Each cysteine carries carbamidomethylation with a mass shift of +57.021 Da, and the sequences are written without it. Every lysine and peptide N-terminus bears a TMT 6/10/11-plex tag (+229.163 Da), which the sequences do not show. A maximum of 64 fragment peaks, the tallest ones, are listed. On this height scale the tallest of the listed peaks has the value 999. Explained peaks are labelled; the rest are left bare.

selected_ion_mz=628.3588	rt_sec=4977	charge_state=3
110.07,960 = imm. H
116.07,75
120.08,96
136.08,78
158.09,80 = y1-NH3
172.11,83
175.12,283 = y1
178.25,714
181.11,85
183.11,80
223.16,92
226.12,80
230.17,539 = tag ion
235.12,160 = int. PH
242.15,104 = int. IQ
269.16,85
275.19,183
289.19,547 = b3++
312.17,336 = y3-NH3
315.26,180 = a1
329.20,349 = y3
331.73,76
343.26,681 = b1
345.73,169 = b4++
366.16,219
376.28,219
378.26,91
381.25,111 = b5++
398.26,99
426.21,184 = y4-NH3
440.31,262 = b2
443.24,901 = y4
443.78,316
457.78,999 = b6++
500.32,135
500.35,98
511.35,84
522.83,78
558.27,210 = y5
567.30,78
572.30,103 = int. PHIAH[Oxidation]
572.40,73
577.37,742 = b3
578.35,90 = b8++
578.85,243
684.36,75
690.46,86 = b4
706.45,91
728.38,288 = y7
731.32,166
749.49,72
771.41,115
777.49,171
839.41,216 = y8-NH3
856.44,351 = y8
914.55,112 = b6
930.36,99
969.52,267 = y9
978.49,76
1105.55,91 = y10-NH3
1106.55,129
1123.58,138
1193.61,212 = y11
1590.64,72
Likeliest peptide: LPHIAH[Oxidation]IQVADNPGR (leaning, 70%)
Neutral mass: 1882.055 Da

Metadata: Sample origin: Desulfitobacterium hafniense DCB-2. Conditions of this sample: strain: DCB-2; material: cells; extract: OFF-Gel peptide fraction; fraction: 09. Digestion of the proteins employed trypsin. The spectra come from Orbitrap Fusion Lumos, and fragmentation was by HCD.